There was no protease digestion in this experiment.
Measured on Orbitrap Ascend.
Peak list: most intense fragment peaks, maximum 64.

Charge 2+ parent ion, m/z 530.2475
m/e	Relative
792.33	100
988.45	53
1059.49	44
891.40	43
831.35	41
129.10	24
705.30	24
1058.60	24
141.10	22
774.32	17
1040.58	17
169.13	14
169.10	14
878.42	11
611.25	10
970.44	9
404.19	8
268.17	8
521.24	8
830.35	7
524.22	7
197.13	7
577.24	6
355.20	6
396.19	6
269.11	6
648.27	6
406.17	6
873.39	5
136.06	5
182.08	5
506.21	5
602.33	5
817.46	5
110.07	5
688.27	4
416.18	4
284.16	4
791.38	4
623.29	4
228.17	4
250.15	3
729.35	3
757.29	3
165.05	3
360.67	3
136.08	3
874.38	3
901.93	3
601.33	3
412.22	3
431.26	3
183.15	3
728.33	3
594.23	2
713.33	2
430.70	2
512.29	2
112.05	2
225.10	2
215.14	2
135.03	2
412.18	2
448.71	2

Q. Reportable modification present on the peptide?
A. No, none.

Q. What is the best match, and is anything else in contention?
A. APVSGAGNHSY
Match confidence: near certain, 99%
Other possibilities: none found

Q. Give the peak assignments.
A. y1 at 182.08 | y2 at 269.11 | y3 at 406.17 | y5 at 577.24 | y6 at 648.27 | y7 at 705.30 | y8 at 792.33 | y9 at 891.40 | y10 at 988.45 | b2 at 169.10 | b3 at 268.17 | b4 at 355.20 | b5 at 412.22 | b9 at 791.38 | b9++ at 396.19 | b10 at 878.42 | y7-NH3 at 688.27 | y8-H2O at 774.32 | y9-H2O at 873.39 | y10-H2O at 970.44 | b3-H2O at 250.15 | b10-H2O++ at 430.70 | a2 at 141.10 | p-H2O++ at 521.24 | p at 1059.49 | internal-PV-CO at 169.13 | internal-PV at 197.13 | internal-HS at 225.10 | internal-PVS at 284.16 | H immonium at 110.07 | Y immonium at 136.08

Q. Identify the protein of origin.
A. Phosphoinositide-3-kinase-interacting protein 1 (PIK3IP1, Q96FE7), residues 59 to 69.

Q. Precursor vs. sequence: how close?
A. Theory gives m/z 530.2463; the error is then +2.2 ppm.

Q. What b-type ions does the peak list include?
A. b2, b3, b4, b5, b9 and b10.